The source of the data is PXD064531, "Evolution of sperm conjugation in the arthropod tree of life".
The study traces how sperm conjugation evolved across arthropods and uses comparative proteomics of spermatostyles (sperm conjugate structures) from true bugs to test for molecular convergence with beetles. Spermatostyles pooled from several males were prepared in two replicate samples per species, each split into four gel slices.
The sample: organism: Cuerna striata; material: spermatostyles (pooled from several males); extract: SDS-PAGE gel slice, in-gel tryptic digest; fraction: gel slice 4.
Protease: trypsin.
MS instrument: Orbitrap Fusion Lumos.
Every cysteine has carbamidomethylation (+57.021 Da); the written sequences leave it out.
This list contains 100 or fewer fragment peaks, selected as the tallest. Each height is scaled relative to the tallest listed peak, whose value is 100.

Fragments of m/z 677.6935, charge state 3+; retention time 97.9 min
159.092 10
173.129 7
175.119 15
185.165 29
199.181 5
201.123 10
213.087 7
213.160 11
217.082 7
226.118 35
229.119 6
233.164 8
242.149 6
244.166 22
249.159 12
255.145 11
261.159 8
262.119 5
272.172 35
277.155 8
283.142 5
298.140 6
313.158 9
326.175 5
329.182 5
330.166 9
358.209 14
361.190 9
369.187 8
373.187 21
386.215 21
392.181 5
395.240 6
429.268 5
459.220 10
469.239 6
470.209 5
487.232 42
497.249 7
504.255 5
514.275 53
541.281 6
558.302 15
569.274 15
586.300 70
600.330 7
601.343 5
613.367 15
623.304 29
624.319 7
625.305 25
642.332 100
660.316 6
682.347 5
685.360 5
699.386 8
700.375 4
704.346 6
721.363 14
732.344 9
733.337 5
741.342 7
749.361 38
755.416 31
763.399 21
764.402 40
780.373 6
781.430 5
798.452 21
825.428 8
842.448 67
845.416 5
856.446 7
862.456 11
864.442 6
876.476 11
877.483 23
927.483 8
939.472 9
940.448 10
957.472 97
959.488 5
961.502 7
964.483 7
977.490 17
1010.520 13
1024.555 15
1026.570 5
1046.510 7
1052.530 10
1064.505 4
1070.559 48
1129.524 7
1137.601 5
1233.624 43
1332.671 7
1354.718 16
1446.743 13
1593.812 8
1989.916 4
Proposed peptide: VLPQFNVYLDSLQQNPR, 0.99
Chemical formula: C92H143N25O27; Calculated monoisotopic mass: 2030.0585 Da; Precursor mass error: +0.1 ppm; Matched intensity: 64%; Cleavages seen: 14 of 16; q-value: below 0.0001; Observed mass: 2030.059 Da; Residues whose order the peaks leave open: V1-L2, P3-Q4
Fragment annotation: 642.33 y5, 957.47 y8, 586.30 internal-PQFNV, 842.45 y7, 514.28 y4, 1070.56 y9, 1233.62 y10, 487.23 internal-PQFN, 749.36 internal-PQFNVY, 226.12 internal-PQ, 272.17 y2, 755.42 y6, 185.17 a2, 625.31 y5-NH3, 386.22 y3, 798.45 b7, 373.19 internal-PQF, 175.12 y1, 1446.74 y12, 249.16 internal-YL-CO, 255.15 y2-NH3, 213.16 b2, 201.12 internal-SL, 940.45 y8-NH3, 361.19 internal-FNV, 939.47 y8-H2O, 313.16 y5-NH3²⁺, 277.16 internal-YL, 1593.81 y13, 369.19 y3-NH3, 825.43 y7-NH3, 699.39 b6, 497.25 y4-NH3, 173.13 internal-SL-CO, 961.50 b8, 229.12 internal-LD, 242.15 internal-LQ, 781.43 b7-NH3, 329.18 internal-SLQ, 392.18 internal-YLD, 262.12 internal-FN, 682.35 b6-NH3
Likely also present: DTLFIYLENPK/2 at m/z 676.86, with 217.08 b2, 244.17 y2, 330.17 b3, 358.21 y3, 763.40 y6, 876.48 y7